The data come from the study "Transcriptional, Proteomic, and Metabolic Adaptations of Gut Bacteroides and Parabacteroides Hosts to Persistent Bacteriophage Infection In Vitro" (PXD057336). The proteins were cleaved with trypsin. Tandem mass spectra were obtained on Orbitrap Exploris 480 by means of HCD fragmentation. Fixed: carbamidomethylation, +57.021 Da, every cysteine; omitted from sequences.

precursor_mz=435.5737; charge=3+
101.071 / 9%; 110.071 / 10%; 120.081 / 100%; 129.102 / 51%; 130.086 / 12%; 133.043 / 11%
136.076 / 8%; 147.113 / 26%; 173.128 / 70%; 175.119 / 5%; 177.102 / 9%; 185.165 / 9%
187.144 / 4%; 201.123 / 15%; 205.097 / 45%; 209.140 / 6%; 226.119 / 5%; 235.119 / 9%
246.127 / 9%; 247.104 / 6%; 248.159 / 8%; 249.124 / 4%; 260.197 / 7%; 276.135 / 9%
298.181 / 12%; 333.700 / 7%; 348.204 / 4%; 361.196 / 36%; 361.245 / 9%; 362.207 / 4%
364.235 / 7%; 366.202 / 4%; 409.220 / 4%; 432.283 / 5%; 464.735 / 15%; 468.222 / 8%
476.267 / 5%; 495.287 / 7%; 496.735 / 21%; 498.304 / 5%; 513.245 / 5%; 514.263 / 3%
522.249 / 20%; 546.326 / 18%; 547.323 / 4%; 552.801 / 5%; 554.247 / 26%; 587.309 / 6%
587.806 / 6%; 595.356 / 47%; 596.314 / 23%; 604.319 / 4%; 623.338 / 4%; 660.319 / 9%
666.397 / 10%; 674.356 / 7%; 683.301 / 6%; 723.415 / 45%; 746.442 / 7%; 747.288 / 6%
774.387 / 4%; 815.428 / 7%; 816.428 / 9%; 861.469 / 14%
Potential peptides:
1. LSDKDTVNATLK (prob. 99%)
PTMs: none; Monoisotopic mass: 1303.6983 Da; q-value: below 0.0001
Matched peaks: y1-H2O = 129.10 | y1-NH3 = 130.09 | y1 = 147.11 | a2 = 173.13 | b2 = 201.12 | y2 = 260.20 | y3 = 361.25 | y4 = 432.28 | y9++ = 495.29 | b10-H2O++ = 514.26 | y5 = 546.33 | y10++ = 552.80 | y11-H2O++ = 587.31 | y11-NH3++ = 587.81 | y11++ = 596.31 | b6 = 660.32 | y7 = 746.44 | y8 = 861.47
Likely also present: FGAPHITK, charge 2, m/z 435.75; its peaks: b2 = 205.10 | y2 = 248.16 | b3 = 276.14 | y4 = 498.30 | y5 = 595.36 | y6 = 666.40 | y7 = 723.42